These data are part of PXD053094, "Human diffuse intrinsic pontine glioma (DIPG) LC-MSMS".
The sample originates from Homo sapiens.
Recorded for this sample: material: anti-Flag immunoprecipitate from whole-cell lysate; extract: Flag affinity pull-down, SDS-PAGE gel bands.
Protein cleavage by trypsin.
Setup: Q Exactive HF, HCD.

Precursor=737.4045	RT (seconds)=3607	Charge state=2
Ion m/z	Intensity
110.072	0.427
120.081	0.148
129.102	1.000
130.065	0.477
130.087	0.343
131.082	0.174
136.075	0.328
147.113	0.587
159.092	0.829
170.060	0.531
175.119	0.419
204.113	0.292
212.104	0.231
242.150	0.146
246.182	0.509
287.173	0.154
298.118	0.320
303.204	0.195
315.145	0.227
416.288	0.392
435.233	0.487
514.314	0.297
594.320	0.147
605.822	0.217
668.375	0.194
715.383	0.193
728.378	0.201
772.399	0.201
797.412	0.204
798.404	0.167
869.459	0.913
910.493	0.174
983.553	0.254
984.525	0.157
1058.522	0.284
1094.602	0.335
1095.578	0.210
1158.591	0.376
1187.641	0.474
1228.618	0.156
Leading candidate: (+57.02)-TKGFHTTIDIGVK - moderate
Measured neutral mass: 1472.794 Da
Identified fragments:
110.072,imm(H)
120.081,imm(F)
129.102,y1-H2O
130.087,y1-NH3
131.082,a1
147.113,y1
246.182,y2
287.173,b2
303.204,y3
416.288,y4
594.320,y11^2
605.822,b11-H2O^2
983.553,y9
1058.522,b9
1187.641,y11
1228.618,b11